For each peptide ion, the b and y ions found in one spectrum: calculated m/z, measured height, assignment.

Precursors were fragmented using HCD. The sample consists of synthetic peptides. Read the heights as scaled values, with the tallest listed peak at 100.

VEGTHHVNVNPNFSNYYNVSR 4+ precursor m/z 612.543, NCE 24
175.119=4 = y1;
229.118=8 = b2;
238.135=3 = y4(2+);
262.151=17 = y2;
319.666=10 = y5(2+);
361.219=18 = y3;
380.690=1 = b7(2+);
401.198=12 = y6(2+);
433.546=14 = b12(3+);
437.712=3 = b8(2+);
458.220=6 = y7(2+);
475.262=74 = y4;
482.569=16 = b13(3+);
487.246=6 = b9(2+);
501.736=5 = y8(2+);
511.580=8 = b14(3+);
544.268=55 = b10(2+);
549.594=1 = b15(3+);
575.270=3 = y9(2+);
592.794=8 = b11(2+);
603.948=22 = b16(3+);
638.326=100 = y5;
649.815=96 = b12(2+);
661.305=2 = b6;
680.818=2 = y11(2+);
723.350=41 = b13(2+);
729.340=3 = b19(3+);
758.351=18 = b20(3+);
760.374=3 = b7;
766.866=14 = b14(2+);
801.389=39 = y6;
823.887=46 = b15(2+);
874.417=2 = b8;
905.419=16 = b16(2+);
915.432=39 = y7;
973.485=7 = b9;
1002.464=15 = y8;
1043.972=2 = b18(2+);
1087.528=13 = b10;
1149.532=2 = y9

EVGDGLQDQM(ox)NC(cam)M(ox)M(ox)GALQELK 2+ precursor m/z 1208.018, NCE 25
147.113=8 = y1;
260.197=19 = y2;
389.239=34 = y3;
517.298=43 = y4;
571.272=11 = b6;
630.382=37 = y5;
699.331=14 = b7;
701.419=8 = y6;
758.441=24 = y7;
814.358=14 = b8;
905.476=13 = y8;
922.886=28 = y15(2+);
942.416=8 = b9;
979.428=10 = y16(2+);
1007.939=38 = y17(2+);
1052.511=13 = y9;
1065.452=11 = y18(2+);
1089.452=8 = b10;
1093.963=100 = y19(2+);
1143.497=3 = y20(2+);
1203.495=4 = b11;
1212.542=20 = y10;
1326.585=32 = y11;
1473.620=22 = y12;
1601.679=16 = y13;
1657.596=3 = b14;
1716.706=30 = y14;
1785.655=4 = b16;
1844.765=11 = y15;
1898.739=6 = b17

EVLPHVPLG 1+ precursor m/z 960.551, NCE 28
229.118=2 = b2;
286.176=4 = y3;
342.202=2 = b3;
385.245=5 = y4;
439.255=2 = b4;
522.303=2 = y5;
576.314=38 = b5;
619.356=24 = y6;
675.382=100 = b6;
732.440=4 = y7;
885.519=2 = b8

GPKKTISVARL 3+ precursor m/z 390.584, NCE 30
132.102=1 = y1;
155.081=8 = b2;
229.658=2 = y4(2+);
256.663=6 = b5(2+);
273.174=1 = y5(2+);
283.176=6 = b3;
288.203=2 = y2;
313.205=8 = b6(2+);
356.721=3 = b7(2+);
359.240=45 = y3;
411.271=11 = b4;
444.287=2 = y8(2+);
458.309=35 = y4;
508.335=7 = y9(2+);
512.319=11 = b5;
545.341=100 = y5;
625.403=3 = b6;
658.425=7 = y6;
712.435=2 = b7;
759.472=5 = y7;
887.567=1 = y8

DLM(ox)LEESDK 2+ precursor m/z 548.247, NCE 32
147.113=12 = y1;
229.118=30 = b2;
262.140=11 = y2;
349.172=29 = y3;
376.154=38 = b3;
434.192=14 = y7(2+);
478.214=29 = y4;
489.238=2 = b4;
490.734=5 = y8(2+);
607.257=50 = y5;
720.341=100 = y6;
867.376=61 = y7

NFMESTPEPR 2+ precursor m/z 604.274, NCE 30
175.119=5 = y1;
262.119=43 = b2;
272.172=36 = y2;
393.159=27 = b3;
473.719=1 = y8(2+);
498.267=40 = y4;
522.202=5 = b4;
599.315=17 = y5;
686.347=59 = y6;
815.389=79 = y7;
946.430=100 = y8

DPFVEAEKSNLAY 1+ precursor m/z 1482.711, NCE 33
213.087=11 = b2;
360.155=100 = b3;
459.224=53 = b4;
588.266=65 = b5;
659.304=79 = b6;
695.372=42 = y6;
788.346=59 = b7;
824.415=14 = y7;
895.452=13 = y8;
916.441=7 = b8;
1003.473=26 = b9;
1024.495=6 = y9;
1117.516=17 = b10;
1123.563=3 = y10;
1230.600=16 = b11;
1270.631=2 = y11;
1301.637=7 = b12;
1367.684=12 = y12

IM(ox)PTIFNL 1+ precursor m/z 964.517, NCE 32
246.145=12 = y2;
261.127=98 = b2;
358.180=2 = b3;
393.213=11 = y3;
506.297=6 = y4;
572.311=20 = b5;
607.345=1 = y5;
704.398=100 = y6;
719.380=10 = b6;
833.423=4 = b7;
851.433=2 = y7